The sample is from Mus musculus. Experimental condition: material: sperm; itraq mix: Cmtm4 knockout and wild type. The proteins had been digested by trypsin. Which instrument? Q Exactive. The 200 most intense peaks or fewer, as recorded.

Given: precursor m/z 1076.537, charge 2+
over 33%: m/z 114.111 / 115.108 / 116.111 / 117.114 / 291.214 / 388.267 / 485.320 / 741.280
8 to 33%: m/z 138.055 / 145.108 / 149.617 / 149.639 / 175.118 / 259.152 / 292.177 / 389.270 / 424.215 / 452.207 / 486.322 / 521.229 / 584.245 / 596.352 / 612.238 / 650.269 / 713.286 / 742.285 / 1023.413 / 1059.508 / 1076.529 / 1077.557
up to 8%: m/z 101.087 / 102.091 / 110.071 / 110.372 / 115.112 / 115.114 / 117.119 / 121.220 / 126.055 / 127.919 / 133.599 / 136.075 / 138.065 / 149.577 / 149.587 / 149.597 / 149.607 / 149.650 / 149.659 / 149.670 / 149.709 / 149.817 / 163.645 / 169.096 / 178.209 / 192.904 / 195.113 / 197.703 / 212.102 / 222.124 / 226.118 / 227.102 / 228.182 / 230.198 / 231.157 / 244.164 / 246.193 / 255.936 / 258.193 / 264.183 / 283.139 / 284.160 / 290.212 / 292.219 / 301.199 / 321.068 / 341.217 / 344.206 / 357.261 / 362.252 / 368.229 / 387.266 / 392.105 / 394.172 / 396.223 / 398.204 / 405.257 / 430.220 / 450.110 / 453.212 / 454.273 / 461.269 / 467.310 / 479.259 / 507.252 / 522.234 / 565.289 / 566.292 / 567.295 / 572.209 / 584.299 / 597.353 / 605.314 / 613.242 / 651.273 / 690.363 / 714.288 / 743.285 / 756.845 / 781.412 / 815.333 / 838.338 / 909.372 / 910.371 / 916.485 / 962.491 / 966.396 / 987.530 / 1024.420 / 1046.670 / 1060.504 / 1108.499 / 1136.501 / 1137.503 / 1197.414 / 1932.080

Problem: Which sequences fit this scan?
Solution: {"(+144.10)-FC(+57.02)C(+57.02)EPAGGLTSLTEPPK(+144.10)": "99%"}

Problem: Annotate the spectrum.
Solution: 114.111 tag reporter; 115.108 tag reporter; 115.112 tag reporter; 115.114 tag reporter; 116.111 tag reporter; 117.114 tag reporter; 117.119 tag reporter; 145.108 whole tag; 169.096 int(PA); 195.113 int(PP); 226.118 int(PAG); 227.102 int(EP); 264.183 a(1); 283.139 int(PAGG); 291.214 y(1); 292.177 b(1); 292.219 y(1) isotope; 321.068 int(C(+57.02)C(+57.02)); 388.267 y(2); 389.270 y(2) isotope; 396.223 int(PAGGL); 424.215 a(2); 450.110 int(C(+57.02)C(+57.02)E); 452.207 b(2); 453.212 b(2) isotope; 467.310 y(3)-18; 485.320 y(3); 486.322 y(3) isotope; 584.245 a(3); 596.352 y(4)-18; 597.353 y(4)-18 isotope; 612.238 b(3); 613.242 b(3) isotope; 713.286 a(4); 714.288 a(4) isotope; 741.280 b(4); 742.285 b(4) isotope; 743.285 b(4) 2nd isotope; 838.338 b(5); 909.372 b(6); 910.371 b(6) isotope; 966.396 b(7); 1023.413 b(8); 1024.420 b(8) isotope; 1076.529 p^2+; 1108.499 a(9); 1136.501 b(9); 1137.503 b(9) isotope